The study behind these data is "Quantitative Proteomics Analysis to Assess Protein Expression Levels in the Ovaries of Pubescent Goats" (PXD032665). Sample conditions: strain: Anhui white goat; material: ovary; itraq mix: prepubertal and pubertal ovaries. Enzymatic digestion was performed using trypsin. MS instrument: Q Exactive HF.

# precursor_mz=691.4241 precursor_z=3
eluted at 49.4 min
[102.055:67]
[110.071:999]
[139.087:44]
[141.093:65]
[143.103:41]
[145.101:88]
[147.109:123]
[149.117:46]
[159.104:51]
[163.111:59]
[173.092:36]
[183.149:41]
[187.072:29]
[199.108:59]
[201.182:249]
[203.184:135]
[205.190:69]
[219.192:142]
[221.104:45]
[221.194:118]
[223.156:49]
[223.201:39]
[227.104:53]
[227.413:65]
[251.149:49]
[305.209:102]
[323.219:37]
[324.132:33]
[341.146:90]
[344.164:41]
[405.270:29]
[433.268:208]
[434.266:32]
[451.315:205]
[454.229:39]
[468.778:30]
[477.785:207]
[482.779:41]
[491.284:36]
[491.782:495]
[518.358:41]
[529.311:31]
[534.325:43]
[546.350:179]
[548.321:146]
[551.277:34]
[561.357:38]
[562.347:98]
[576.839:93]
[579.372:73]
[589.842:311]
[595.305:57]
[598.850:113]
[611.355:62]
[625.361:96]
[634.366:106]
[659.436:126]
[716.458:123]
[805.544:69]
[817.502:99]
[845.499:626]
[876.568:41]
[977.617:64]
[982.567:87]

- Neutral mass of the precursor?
  Taking the proton mass 1.00728 off the m/z and then multiplying by 3 gives 2071.250 Da.

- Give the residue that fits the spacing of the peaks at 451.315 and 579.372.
  Gap of 128.057 observed, consistent with residue mass 128.059 for glutamine (Q).

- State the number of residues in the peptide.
  13 amino acid residues.

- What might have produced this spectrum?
  [+304.2054]-QLLGEHLTAILQK[+304.2054]
Assignment confidence: confident

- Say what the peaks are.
  102.055 -> imm(E), 110.071 -> imm(H), 173.092 -> internal-TA, 187.072 -> internal-GE, 223.156 -> internal-HL-CO, 251.149 -> internal-HL, 305.209 -> intact tag, 324.132 -> internal-GEH, 405.270 -> a1, 433.268 -> b1, 451.315 -> y1, 482.779 -> b6-H2O++, 491.782 -> b6++, 518.358 -> a2, 546.350 -> b2, 548.321 -> b7++, 562.347 -> y2-NH3, 579.372 -> y2, 589.842 -> b8-H2O++, 598.850 -> b8++, 625.361 -> b9-H2O++, 634.366 -> b9++, 659.436 -> b3, 716.458 -> b4, 805.544 -> y4, 817.502 -> a5, 845.499 -> b5, 876.568 -> y5, 977.617 -> y6, 982.567 -> b6

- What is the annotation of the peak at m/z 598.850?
  m/z 598.850 is identified as b8++, representing the first 8 residues (QLLGEHLT), charge 2+.

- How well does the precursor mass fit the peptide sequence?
  From the calculated m/z, 691.4278, an error of -5.3 ppm follows.

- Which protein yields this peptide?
  Cullin-4B (CUL4B, A0A452FK65), residues 561 to 573; number of other genes with the same peptide: 3.